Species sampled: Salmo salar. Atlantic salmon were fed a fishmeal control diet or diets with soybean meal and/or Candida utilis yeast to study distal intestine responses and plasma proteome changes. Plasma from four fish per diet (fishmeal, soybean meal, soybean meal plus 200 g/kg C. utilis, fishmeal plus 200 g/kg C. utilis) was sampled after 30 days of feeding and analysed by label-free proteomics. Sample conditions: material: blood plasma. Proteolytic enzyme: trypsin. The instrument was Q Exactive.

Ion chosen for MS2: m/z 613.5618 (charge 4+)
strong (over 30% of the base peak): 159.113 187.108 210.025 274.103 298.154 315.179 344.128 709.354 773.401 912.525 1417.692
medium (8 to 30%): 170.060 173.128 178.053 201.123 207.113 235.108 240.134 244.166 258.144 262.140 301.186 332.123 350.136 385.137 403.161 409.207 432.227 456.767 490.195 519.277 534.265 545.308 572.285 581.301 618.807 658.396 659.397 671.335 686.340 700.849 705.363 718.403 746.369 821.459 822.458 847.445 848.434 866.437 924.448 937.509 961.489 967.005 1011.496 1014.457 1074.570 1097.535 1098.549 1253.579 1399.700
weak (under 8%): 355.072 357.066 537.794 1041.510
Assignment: VSADFSIWKPMDINEAKDKEK (confidence 0.99)
Modifications: none | Theoretical neutral mass: 2450.2152 Da | Precursor error: +1.2 ppm | Intensity explained: 41% | Bonds covered: 10 of 20 | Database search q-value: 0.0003 | From protein: ferroxidase (f5, A0A1S3NXF1) | Residues: 748-768 | Neutral mass: 2450.218 Da | Order taken from the database: V1-S2, D4-I7, P10-D12, A16-K17, D18-K21
Annotation: 1417.692 -> y12, 709.354 -> y12²⁺, 274.103 -> int. SAD, 159.113 -> a2, 773.401 -> y13²⁺, 187.108 -> b2, 344.128 -> int. PMD, 315.179 -> y5-H2O²⁺, 700.849 -> y12-NH3²⁺, 718.403 -> y6, 240.134 -> b3-H2O, 961.489 -> y8, 1074.570 -> y9, 866.437 -> y14²⁺, 847.445 -> y7, 1399.700 -> y12-H2O, 1097.535 -> y18²⁺, 350.136 -> int. DFS, 519.277 -> y4, 534.265 -> int. FSIW, 258.144 -> b3, 332.123 -> int. DFS-H2O, 537.794 -> y9²⁺
Probably mixed in: EGTDYLIMGPK, charge 2, m/z 612.30; its peaks: 244.166 -> y2, 301.186 -> y3, 432.227 -> y4, 545.308 -> y5, 658.396 -> y6, 821.459 -> y7